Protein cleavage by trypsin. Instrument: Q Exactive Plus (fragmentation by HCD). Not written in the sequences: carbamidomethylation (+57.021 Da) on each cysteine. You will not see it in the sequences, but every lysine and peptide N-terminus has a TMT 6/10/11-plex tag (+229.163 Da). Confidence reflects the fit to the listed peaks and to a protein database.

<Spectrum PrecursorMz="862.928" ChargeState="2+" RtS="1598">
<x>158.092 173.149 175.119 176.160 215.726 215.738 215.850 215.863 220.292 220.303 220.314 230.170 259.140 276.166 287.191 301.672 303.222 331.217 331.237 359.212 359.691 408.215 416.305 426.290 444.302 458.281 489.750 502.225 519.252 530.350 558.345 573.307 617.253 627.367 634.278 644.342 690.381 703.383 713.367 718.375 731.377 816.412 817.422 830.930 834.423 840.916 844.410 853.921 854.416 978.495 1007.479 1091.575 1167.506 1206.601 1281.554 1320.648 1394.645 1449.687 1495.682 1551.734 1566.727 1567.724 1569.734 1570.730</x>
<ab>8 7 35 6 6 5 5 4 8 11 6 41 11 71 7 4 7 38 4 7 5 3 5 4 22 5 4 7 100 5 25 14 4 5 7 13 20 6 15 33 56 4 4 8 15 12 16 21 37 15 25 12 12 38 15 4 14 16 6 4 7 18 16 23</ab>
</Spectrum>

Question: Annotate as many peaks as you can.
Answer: 158.09: y1-NH3; 175.12: y1; 230.17: tag ion; 259.14: y2-NH3; 276.17: y2; 303.22: a1; 331.22: b1; 416.31: a2; 426.29: b2-H2O; 444.30: b2; 502.23: y4-NH3; 519.25: y4; 530.35: a3; 558.35: b3; 617.25: y5-NH3; 634.28: y5; 690.38: a4; 718.38: b4; 853.92: p-H2O^2+; 854.42: p-NH3^2+; 978.50: b6; 1007.48: y8; 1091.58: b7; 1167.51: y9; 1206.60: b8; 1281.55: y10; 1320.65: b9; 1394.65: y11; 1449.69: b10

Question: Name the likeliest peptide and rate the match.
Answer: TLNCPYIDNETR
Confidence: very high

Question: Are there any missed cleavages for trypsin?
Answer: None.